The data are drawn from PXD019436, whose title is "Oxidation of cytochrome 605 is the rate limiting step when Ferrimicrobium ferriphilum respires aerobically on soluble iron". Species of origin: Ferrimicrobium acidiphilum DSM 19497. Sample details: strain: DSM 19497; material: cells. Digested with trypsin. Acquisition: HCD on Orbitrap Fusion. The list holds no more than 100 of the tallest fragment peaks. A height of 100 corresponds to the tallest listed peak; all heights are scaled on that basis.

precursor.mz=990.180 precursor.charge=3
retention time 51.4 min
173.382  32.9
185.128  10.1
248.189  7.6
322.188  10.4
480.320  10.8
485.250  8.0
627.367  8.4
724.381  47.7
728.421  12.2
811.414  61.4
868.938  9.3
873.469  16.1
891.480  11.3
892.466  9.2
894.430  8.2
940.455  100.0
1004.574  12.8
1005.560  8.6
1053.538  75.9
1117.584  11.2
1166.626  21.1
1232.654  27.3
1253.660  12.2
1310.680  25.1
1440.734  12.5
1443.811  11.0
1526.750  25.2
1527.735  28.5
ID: ALVTLETYLNNPISEGSLIESPAAYFR (0.99)
Modified residues: none | Chemical formula: C135H210N32O43 | Cleavages seen: 16 of 26 | Taxon: Ferrimicrobium acidiphilum | Observed mass: 2967.518 Da
Peak identities:
- b2, 185.128
- y2, 322.188
- b5-H2O, 480.320
- y3, 485.250
- b6, 627.367
- y6, 724.381
- b7, 728.421
- y7, 811.414
- y16^2, 868.938
- b8-H2O, 873.469
- b8, 891.480
- y8, 940.455
- b9, 1004.574
- y9, 1053.538
- y10, 1166.626
- b11, 1232.654
- y11, 1253.660
- y12, 1310.680
- y26-NH3^2, 1440.734
- y14, 1526.750